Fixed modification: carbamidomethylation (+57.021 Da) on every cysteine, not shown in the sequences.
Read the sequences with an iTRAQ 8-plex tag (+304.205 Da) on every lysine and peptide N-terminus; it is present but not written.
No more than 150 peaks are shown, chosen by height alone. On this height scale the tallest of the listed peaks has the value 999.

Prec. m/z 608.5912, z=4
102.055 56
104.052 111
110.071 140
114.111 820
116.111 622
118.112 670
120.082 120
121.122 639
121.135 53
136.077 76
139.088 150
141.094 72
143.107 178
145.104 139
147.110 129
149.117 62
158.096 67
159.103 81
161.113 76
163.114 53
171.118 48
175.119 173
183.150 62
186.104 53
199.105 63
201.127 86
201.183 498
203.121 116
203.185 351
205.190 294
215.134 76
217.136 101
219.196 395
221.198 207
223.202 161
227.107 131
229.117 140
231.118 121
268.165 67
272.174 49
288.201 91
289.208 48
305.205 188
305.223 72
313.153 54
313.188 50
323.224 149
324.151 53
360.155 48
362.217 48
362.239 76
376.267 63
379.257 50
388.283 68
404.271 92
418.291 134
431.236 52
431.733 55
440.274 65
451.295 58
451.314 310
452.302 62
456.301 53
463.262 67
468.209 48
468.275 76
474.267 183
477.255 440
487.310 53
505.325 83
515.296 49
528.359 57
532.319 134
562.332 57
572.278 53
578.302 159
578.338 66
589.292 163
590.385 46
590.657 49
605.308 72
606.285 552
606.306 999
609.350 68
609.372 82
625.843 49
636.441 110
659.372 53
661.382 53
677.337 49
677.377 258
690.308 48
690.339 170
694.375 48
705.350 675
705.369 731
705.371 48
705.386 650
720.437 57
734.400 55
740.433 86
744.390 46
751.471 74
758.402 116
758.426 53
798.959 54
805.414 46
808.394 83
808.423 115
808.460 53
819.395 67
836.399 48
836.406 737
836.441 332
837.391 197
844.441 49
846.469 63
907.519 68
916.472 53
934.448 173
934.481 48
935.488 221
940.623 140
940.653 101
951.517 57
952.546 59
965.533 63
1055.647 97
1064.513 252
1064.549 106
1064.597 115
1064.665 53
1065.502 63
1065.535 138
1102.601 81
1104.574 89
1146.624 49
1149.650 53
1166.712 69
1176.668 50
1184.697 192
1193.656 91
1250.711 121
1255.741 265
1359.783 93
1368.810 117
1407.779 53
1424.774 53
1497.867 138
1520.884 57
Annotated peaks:
m/z 451.31: y1
m/z 940.65: y3
m/z 362.24: b1
m/z 477.26: b2
m/z 606.31: b3
m/z 705.37: b4
m/z 836.41: b5
m/z 935.49: b6
m/z 1064.51: b7
m/z 1166.71: y5-NH3
m/z 740.43: y8-NH3 2+
m/z 578.30: a3
m/z 677.38: a4
m/z 360.16: internal EVM
m/z 102.06: immonium E
m/z 104.05: immonium M
m/z 114.11: reporter
m/z 116.11: reporter
m/z 118.11: reporter
m/z 121.12: reporter
Best match: GDEVMVELAENGKK
Chance of being right: 99%
Molecular formula: C84[13C]21H179N26[15N]3O33S; Calculated monoisotopic mass: 2430.3556 Da; Cleavages seen: 9 of 13; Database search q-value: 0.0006; Measured neutral mass: 2430.336 Da; Order taken from the database: L8-N11, G12-K13

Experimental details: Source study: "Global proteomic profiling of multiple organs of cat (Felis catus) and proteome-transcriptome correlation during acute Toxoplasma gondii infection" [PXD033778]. Sample organism: Felis catus. Sample conditions: time: 7 days post-infection. Digestion: trypsin. Tandem mass spectra were obtained on TripleTOF 5600.